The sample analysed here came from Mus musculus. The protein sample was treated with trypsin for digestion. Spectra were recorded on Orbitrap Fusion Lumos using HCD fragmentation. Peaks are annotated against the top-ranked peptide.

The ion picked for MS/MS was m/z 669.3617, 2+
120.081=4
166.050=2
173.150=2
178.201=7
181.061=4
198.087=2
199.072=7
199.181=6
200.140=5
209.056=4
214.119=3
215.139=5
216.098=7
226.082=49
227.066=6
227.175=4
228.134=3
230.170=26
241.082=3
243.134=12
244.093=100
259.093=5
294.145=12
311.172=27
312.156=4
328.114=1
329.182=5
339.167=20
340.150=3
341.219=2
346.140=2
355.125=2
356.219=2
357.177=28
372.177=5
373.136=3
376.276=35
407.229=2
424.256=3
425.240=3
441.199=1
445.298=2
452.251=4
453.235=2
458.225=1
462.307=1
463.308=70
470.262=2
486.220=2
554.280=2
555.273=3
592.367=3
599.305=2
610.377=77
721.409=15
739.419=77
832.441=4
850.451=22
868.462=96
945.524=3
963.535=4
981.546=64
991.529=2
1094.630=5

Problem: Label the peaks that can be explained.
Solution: {"Imm-F": 120.081, "internal IL-CO": 199.181, "internal NI-CO": 200.140, "internal LE-CO": 215.139, "a2": 216.098, "b2-H2O": 226.082, "b2-NH3": 227.066, "internal IL": 227.175, "internal NI": 228.134, "whole tag": 230.170, "internal EE-H2O": 241.082, "internal LE": 243.134, "b2": 244.093, "internal EE": 259.093, "a3": 329.182, "b3-H2O": 339.167, "b3-NH3": 340.150, "internal NIL": 341.219, "internal ILE": 356.219, "b3": 357.177, "internal LEE": 372.177, "y1": 376.276, "y2-H2O": 445.298, "b4-H2O": 452.251, "b4-NH3": 453.235, "y2": 463.308, "b4": 470.262, "y3-H2O": 592.367, "b5": 599.305, "y3": 610.377, "y4-H2O": 721.409, "y4": 739.419, "y5-H2O": 850.451, "y5": 868.462, "y6-H2O": 963.535, "y6": 981.546, "y7": 1094.630}

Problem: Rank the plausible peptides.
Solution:
1) ENILEEFSK[TMT6plex]	99%

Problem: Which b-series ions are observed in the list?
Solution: b2, b3, b4 and b5.

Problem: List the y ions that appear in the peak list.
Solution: y1, y2, y3, y4, y5, y6 and y7.